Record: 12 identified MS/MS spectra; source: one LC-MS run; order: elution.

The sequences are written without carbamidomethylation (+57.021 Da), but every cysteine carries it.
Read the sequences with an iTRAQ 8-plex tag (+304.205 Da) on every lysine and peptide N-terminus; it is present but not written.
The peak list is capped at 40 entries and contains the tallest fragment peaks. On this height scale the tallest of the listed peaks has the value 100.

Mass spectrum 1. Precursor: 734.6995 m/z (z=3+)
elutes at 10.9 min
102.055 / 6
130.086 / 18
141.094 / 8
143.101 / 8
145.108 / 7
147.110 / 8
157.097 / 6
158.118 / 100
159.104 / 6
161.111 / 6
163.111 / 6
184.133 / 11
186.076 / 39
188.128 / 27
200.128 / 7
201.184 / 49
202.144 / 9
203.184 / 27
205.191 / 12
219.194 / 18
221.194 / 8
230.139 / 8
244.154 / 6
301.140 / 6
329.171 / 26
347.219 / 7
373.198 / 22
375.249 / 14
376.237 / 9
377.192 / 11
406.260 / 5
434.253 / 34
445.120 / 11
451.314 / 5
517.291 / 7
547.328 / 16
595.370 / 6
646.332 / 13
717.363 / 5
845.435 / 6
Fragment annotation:
y1 +K 451.314
y3 +GS 595.370
y4++ +R 376.237
b1 +E 434.253
b2-CH4SO 517.291
b3-CH4SO 646.332
b4-CH4SO 717.363
b5-CH4SO 845.435
a1 406.260
E immonium 102.055
Proposed peptides: {"EM(+15.99)EAQGGPSEDRGSK": "90%"}
Precursor mass error: -3.5 ppm
Share of listed intensity explained: 16%
Backbone bonds with an ion: 4 of 14
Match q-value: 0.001

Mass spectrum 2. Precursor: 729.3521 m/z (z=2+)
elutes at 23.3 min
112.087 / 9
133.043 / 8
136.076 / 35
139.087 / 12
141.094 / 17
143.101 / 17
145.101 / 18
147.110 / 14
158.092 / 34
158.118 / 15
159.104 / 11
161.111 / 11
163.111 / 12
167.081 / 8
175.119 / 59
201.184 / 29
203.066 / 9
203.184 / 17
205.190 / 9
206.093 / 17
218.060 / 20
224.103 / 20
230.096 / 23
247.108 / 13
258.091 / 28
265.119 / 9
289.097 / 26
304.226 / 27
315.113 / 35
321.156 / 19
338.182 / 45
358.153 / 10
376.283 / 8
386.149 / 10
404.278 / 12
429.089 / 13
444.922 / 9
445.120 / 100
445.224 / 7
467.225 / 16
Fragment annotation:
y1 +R 175.119
y2 +Y 338.182
y3 +E 467.225
b1 +V 404.278
y1-NH3 158.092
y2-NH3 321.156
a1 376.283
internal CGA 289.097
internal PCG 315.113
internal PCGA 386.149
R-NH3 immonium 112.087
C(cam) immonium 133.043
Y immonium 136.076
Proposed peptides: {"VPCGASDEYR": "90%"}
Precursor mass error: -1.8 ppm
Share of listed intensity explained: 39%
Backbone bonds with an ion: 4 of 9
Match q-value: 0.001

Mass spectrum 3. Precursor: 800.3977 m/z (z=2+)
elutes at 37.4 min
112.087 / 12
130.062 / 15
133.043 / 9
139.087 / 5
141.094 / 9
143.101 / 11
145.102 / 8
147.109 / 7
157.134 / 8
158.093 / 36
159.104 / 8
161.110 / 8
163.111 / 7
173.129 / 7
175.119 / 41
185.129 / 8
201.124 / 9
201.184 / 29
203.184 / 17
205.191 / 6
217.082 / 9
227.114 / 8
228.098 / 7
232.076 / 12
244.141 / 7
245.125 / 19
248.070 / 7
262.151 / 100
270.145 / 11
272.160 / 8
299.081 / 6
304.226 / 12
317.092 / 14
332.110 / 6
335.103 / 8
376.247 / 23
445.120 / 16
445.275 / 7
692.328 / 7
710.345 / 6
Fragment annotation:
y1 +R 175.119
y2 +S 262.151
b1 +A 376.247
b4 +CSS 710.345
y1-NH3 158.093
y2-H2O 244.141
y2-NH3 245.125
b4-H2O 692.328
internal LA-CO 157.134
internal SL-CO 173.129
internal LA 185.129
internal SL 201.124
internal SE 217.082
internal CS 248.070
internal SLA 272.160
internal CSS-H2O 317.092
internal SED 332.110
internal CSS 335.103
R-NH3 immonium 112.087
C(cam) immonium 133.043
Proposed peptides: {"ACSSLALSEDSR": "90%"}
Precursor mass error: -4.3 ppm
Share of listed intensity explained: 62%
Backbone bonds with an ion: 4 of 11
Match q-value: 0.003

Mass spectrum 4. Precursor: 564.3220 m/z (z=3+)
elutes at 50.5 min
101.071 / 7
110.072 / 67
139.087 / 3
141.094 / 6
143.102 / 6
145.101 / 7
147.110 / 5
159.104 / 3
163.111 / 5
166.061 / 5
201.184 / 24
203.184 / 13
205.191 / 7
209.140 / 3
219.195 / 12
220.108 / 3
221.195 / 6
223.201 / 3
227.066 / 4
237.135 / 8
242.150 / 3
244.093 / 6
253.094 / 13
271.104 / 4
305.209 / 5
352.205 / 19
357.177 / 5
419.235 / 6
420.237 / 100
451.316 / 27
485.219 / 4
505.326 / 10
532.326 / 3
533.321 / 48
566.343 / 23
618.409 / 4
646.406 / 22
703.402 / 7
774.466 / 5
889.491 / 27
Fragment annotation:
y1 +K 451.316
y2 +D 566.343
y3 +H 703.402
y3++ 352.205
b1 +D 420.237
b2 +I 533.321
b3 +L 646.406
b4 +Q 774.466
b5 +D 889.491
a2 505.326
a3 618.409
internal VH-CO 209.140
internal VH 237.135
internal LQ 242.150
internal QD 244.093
internal HD 253.094
internal LQD 357.177
Q immonium 101.071
H immonium 110.072
whole tag 305.209
Proposed peptides: {"DILQDVHDK": "99%"}
Precursor mass error: -4.1 ppm
Share of listed intensity explained: 76%
Backbone bonds with an ion: 8 of 8
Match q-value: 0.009

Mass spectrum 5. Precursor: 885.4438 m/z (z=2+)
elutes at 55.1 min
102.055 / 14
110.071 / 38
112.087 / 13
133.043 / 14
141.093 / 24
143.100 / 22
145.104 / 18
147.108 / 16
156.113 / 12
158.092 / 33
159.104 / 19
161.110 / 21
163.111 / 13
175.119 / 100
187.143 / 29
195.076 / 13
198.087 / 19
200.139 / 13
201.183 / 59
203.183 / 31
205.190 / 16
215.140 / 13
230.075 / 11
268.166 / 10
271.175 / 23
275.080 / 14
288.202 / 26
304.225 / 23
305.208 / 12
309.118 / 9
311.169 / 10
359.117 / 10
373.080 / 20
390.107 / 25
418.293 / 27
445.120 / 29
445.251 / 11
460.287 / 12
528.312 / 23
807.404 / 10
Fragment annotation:
y1 +R 175.119
y2 +L 288.202
y4 +AT 460.287
b1 +L 418.293
b4 +CND 807.404
y1-NH3 158.092
y2-NH3 271.175
internal NDE 359.117
internal CND 390.107
E immonium 102.055
R-NH3 immonium 112.087
C(cam) immonium 133.043
whole tag 305.208
Proposed peptides: {"LCNDEM(+15.99)NIATLR": "90%"}
Precursor mass error: -1.4 ppm
Share of listed intensity explained: 37%
Backbone bonds with an ion: 5 of 11
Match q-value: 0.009

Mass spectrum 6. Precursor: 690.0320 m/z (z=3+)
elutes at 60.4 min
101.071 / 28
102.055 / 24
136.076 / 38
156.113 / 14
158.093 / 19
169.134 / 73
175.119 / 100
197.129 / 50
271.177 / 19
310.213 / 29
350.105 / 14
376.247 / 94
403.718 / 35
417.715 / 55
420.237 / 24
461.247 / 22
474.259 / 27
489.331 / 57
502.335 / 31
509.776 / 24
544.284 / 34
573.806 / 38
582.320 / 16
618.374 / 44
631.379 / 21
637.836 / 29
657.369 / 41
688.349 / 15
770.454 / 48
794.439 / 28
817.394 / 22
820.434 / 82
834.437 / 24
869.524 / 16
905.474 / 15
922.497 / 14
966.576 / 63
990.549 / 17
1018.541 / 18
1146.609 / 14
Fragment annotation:
y1 +R 175.119
y4 +TIL 502.335
y5 +E 631.379
y6 +Y 794.439
y7 +Q 922.497
b1 +D 420.237
b4++ +REE 417.715
b5++ +L 474.259
b6 +A 1018.541
b6++ 509.776
b7 +Q 1146.609
b7++ 573.806
b8++ +Q 637.836
y1-NH3 158.093
y2-NH3 271.177
y7-NH3 905.474
b3-NH3 688.349
b4-NH3 817.394
a6 990.549
Q immonium 101.071
E immonium 102.055
Y immonium 136.076
Proposed peptides: {"DREELAQQYETILR": "90%"}
Precursor mass error: -7.8 ppm
Share of listed intensity explained: 45%
Backbone bonds with an ion: 9 of 13
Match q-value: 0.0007

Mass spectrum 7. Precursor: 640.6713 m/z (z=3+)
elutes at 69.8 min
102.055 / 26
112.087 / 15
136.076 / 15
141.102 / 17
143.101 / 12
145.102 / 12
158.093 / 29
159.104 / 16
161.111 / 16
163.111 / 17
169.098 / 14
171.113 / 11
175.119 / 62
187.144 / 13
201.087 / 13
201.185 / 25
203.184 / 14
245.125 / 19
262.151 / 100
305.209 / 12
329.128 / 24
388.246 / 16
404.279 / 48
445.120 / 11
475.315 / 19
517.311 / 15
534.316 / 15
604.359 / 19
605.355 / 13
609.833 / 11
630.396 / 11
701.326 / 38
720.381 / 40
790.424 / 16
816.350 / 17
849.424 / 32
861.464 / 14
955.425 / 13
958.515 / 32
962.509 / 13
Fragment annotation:
y1 +R 175.119
y3++ +AA 159.104
y5 +LS 517.311
y6 +L 630.396
y7 +C 790.424
y8 +A 861.464
y9 +P 958.515
b2 +TQ 534.316
b3 +A 605.355
b4 +D 720.381
b5 +E 849.424
b6 +L 962.509
y1-NH3 158.093
internal PAC 329.128
E immonium 102.055
R-NH3 immonium 112.087
whole tag 305.209
Proposed peptides: {"TQADELPACLLSAAR": "90%"}
Precursor mass error: -8.8 ppm
Share of listed intensity explained: 44%
Backbone bonds with an ion: 11 of 14
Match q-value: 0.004

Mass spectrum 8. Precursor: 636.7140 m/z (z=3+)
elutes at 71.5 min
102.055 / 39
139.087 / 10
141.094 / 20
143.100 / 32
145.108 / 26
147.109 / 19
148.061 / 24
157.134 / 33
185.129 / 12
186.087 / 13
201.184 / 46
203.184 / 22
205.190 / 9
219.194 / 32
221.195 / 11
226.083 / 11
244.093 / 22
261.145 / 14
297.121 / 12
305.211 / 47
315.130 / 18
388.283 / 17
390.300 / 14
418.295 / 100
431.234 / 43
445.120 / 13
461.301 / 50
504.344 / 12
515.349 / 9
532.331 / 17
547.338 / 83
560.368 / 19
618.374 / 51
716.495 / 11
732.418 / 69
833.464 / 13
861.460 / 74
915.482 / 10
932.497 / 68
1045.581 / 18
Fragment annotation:
y1 +E 148.061
y2 +L 261.145
b1 +I 418.295
b2 +E 547.338
b3 +A 618.374
b4 +N 732.418
b5 +E 861.460
b6 +A 932.497
b7 +L 1045.581
a1 390.300
a5 833.464
internal AL-CO 157.134
internal AL 185.129
internal AN 186.087
internal NE-H2O 226.083
internal NE 244.093
internal EAN-H2O 297.121
internal EAN 315.130
internal KA 504.344
internal ALVK 716.495
E immonium 102.055
whole tag 305.211
Proposed peptides: {"IEANEALVKALE": "99%"}
Precursor mass error: +0.7 ppm
Share of listed intensity explained: 65%
Backbone bonds with an ion: 9 of 11
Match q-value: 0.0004

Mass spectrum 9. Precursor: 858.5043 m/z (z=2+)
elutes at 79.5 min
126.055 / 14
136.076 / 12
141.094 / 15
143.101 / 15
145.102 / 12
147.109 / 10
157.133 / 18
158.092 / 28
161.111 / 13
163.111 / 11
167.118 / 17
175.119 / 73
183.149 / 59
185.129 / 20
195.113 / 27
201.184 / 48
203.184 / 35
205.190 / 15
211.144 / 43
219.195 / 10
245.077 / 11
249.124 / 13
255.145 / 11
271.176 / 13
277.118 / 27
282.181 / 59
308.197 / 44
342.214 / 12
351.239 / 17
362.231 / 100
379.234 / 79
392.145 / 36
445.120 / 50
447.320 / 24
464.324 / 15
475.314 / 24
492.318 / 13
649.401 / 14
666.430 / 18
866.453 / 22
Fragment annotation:
y1 +R 175.119
y6 666.430
b1 +G 362.231
b2 +L 475.314
b5 +FED 866.453
y1-NH3 158.092
y2-NH3 271.176
y3-NH3 342.214
y6-NH3 649.401
a2 447.320
internal ALP 282.181
internal LPP 308.197
internal ALPP 379.234
internal FED 392.145
internal PPIAL 492.318
Proposed peptides: {"GLFEDALPPIALR": "90%"}
Precursor mass error: +0.9 ppm
Share of listed intensity explained: 51%
Backbone bonds with an ion: 5 of 12
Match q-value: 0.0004

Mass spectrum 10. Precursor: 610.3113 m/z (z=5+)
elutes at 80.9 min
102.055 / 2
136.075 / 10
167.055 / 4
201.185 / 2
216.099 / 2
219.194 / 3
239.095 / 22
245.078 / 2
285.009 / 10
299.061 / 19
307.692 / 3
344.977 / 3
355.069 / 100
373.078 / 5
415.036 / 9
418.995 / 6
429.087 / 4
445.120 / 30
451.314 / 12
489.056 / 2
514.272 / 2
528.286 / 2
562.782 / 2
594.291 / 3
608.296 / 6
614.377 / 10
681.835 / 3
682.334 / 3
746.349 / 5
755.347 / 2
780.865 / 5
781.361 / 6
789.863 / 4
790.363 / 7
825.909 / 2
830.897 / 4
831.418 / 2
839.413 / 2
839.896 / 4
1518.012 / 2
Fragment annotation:
y1 +K 451.314
y2 +Y 614.377
y2++ 307.692
b6++ 528.286
b7++ +C 608.296
b8++ +F 681.835
b9++ +E 746.349
b10++ +S 789.863
b10-H2O++ 780.865
b10-NH3++ 781.361
b11-NH3++ 830.897
E immonium 102.055
Y immonium 136.075
b8++ M+1 682.334
b10++ M+1 790.363
Proposed peptides: {"FDRFNACFESVATNIDEIYK": "90%"}
Precursor mass error: -3.9 ppm
Share of listed intensity explained: 25%
Backbone bonds with an ion: 7 of 19
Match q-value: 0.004

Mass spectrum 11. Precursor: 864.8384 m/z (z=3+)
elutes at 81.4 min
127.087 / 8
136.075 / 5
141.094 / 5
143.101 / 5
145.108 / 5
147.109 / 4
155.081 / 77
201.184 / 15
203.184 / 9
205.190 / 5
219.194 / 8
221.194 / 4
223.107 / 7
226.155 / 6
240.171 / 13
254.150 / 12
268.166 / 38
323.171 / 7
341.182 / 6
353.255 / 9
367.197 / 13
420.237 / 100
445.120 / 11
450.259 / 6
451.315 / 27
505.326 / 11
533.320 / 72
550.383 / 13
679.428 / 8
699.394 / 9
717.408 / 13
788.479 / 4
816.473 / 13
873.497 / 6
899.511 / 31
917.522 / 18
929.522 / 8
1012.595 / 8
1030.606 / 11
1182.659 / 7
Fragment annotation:
y1 +K 451.315
y2 +V 550.383
y3 +E 679.428
y5 +SY 929.522
y8 +PGV 1182.659
b1 +D 420.237
b2 +I 533.320
b4 +PS 717.408
b5 +V 816.473
b6 +T 917.522
b7 +I 1030.606
b4-H2O 699.394
b6-H2O 899.511
b7-H2O 1012.595
a2 505.326
a5 788.479
internal PG-CO 127.087
internal PG 155.081
internal PGV 254.150
internal IPG 268.166
internal PGVS 341.182
Y immonium 136.075
Proposed peptides: {"DIPSVTIPGLIPGVSYEVK": "99%"}
Precursor mass error: -3.9 ppm
Share of listed intensity explained: 78%
Backbone bonds with an ion: 11 of 18
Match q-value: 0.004

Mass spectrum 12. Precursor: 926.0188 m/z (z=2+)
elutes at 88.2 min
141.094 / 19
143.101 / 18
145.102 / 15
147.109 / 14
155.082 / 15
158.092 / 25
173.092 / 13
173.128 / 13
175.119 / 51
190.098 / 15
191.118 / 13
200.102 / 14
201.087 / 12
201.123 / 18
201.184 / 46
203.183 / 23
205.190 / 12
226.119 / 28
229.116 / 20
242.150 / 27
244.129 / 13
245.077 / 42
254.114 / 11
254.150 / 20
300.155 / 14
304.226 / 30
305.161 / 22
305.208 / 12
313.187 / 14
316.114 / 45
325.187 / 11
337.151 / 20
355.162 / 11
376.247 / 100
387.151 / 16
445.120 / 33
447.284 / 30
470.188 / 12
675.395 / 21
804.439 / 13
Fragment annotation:
y1 +R 175.119
b1 +A 376.247
b2 +A 447.284
b4 +LD 675.395
b5 +E 804.439
y1-NH3 158.092
y2-NH3 305.161
internal AAT-H2O 226.119
internal AAT 244.129
internal ALD 300.155
internal LQA 313.187
internal DEA 316.114
internal DEAA 387.151
whole tag 305.208
Proposed peptides: {"AALDEAATVLQAAFR": "90%"}
Precursor mass error: +1.4 ppm
Share of listed intensity explained: 45%
Backbone bonds with an ion: 5 of 14
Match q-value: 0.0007

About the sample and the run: In terms of species, the sample is from Rattus rattus. The sample: material: INS-1E insulinoma cells; strain: INS-1E. Cleavage enzyme: trypsin. Spectra were recorded on LTQ Orbitrap Velos using HCD fragmentation.